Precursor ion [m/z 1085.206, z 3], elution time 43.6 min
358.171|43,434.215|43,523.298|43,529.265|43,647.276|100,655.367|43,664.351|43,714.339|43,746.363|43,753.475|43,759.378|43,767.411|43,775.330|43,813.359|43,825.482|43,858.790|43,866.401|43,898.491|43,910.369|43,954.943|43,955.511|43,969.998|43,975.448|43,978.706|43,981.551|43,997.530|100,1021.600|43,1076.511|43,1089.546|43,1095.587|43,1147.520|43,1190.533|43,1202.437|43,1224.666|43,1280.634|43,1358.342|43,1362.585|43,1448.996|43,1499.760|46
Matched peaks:
647.276 → b6
655.367 → y12 2+
767.411 → y7
775.330 → b7
975.448 → b9
997.530 → y9
1280.634 → b12-H2O
Peptide call: FGDPETQTVLPLLSDDTDLAQVMLAAAEHR
P(correct): 60%
Could also be: none

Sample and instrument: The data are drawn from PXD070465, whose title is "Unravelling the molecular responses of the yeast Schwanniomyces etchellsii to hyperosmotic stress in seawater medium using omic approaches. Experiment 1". Experimental condition: organism: Schwanniomyces etchellsii; strain: CECT 11406; material: yeast cells. Digestion of the proteins employed trypsin. The mass spectrometer was TripleTOF 6600+.